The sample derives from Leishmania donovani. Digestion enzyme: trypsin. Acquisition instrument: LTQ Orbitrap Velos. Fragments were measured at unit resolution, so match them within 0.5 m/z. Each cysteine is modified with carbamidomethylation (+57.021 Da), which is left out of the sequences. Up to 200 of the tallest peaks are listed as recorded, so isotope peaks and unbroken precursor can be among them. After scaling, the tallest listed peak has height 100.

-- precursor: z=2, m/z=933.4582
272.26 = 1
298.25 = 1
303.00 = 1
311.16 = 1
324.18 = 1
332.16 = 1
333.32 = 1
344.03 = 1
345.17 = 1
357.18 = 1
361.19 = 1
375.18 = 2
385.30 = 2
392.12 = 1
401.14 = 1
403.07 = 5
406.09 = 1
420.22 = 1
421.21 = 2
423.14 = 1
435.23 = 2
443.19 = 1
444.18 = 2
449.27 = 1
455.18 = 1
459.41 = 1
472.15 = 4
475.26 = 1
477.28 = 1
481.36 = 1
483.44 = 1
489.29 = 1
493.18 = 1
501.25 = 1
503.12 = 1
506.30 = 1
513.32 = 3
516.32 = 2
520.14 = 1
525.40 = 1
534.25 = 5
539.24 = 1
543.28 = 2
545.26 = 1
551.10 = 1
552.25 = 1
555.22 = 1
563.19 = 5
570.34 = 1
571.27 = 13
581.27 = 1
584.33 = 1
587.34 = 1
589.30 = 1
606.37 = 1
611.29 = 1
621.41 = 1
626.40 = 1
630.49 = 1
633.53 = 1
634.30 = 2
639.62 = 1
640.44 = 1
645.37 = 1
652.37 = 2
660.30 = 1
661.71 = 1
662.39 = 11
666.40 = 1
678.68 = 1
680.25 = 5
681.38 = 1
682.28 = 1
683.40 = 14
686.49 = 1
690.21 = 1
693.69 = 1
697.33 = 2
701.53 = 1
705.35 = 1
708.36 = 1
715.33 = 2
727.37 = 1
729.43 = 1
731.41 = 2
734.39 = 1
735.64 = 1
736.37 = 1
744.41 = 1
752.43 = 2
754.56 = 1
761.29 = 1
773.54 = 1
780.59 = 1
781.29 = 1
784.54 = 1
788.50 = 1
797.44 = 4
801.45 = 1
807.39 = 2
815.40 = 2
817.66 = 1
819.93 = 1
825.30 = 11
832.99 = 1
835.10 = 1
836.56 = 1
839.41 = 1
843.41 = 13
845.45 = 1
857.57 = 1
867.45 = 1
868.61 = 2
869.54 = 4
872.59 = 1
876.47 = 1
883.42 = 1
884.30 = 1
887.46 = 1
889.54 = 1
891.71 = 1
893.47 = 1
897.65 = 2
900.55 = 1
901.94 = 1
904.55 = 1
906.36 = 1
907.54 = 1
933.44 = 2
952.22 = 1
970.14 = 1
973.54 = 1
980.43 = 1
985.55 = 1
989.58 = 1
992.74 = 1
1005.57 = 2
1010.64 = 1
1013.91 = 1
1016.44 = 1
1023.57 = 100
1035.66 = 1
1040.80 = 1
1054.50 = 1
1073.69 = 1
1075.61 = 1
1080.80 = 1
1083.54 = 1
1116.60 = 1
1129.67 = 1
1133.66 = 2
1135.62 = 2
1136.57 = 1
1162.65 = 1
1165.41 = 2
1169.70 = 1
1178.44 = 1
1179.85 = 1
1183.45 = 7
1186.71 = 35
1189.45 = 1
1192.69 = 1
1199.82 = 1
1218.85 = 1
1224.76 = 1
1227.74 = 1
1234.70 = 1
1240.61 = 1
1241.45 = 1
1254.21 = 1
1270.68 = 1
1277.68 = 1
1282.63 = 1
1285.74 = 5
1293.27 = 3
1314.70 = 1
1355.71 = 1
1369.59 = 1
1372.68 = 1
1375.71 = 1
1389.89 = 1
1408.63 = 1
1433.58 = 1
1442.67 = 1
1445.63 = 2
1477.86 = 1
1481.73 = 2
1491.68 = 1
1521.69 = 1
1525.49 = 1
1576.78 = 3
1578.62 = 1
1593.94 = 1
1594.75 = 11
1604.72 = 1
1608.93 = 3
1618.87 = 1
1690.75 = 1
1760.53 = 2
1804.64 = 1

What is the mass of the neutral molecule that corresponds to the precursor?
From (m/z − 1.00728) × 2 we get 1864.902 Da.

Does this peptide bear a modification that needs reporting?
No.

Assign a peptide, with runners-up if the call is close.
EQYCVYPGWGLQIPR, 99%

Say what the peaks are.
- 1023.57: y9
- 1186.71: y10
- 683.40: y6
- 843.41: b6
- 1594.75: b13
- 825.30: b6-H2O
- 662.39: b5-H2O
- 1183.45: b9
- 1285.74: y11
- 680.25: b5
- 563.19: b4-H2O
- 403.07: b3-H2O
- 869.54: y7
- 513.32: y4
- 1608.93: y13
- 1576.78: b13-H2O
- 1165.41: b9-H2O
- 421.21: b3
- 815.40: a6
- 1445.63: y12
- 681.38: b5 M+1